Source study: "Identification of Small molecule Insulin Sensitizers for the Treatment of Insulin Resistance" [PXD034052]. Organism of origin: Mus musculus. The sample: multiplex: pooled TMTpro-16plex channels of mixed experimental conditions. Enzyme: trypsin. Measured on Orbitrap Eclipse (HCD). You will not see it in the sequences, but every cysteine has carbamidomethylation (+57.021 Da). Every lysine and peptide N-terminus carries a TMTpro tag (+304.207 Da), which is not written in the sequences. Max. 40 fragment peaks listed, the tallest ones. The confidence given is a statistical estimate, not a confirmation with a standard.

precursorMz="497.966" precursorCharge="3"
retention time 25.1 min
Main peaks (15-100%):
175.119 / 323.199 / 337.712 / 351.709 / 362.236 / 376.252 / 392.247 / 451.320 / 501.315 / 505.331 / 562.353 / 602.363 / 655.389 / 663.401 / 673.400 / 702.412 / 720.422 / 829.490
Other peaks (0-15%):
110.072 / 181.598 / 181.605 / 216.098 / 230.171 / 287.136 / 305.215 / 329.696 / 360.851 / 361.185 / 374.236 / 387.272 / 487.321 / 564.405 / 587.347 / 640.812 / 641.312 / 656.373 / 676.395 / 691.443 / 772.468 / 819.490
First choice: SLGTGVATNLVR (almost certain)
Modified residues: only the fixed ones | Formula: C58[13C]7H115N17[15N]2O20 | Calculated monoisotopic mass: 1490.8741 Da | Matched intensity: 68% | Bonds covered: 10 of 11 | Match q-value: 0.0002 | Protein match: Lysophosphatidylserine lipase ABHD12 (Abhd12, Q99LR1) | Protein's organism: Mus musculus | Residues the ladder does not order: L10-V11
Labelled peaks: y6 at 673.400 | b5 at 720.422 | y5 at 602.363 | b1 at 392.247 | b3 at 562.353 | y4 at 501.315 | b2 at 505.331 | y6-H2O at 655.389 | b5-H2O at 702.412 | b4 at 663.401 | y8 at 829.490 | y1 at 175.119 | intact tag at 305.215 | y7 at 772.468 | y3 at 387.272 | internal-ATN at 287.136 | b6 at 819.490 | y6-NH3 at 656.373 | b2-H2O at 487.321 | internal-TN at 216.098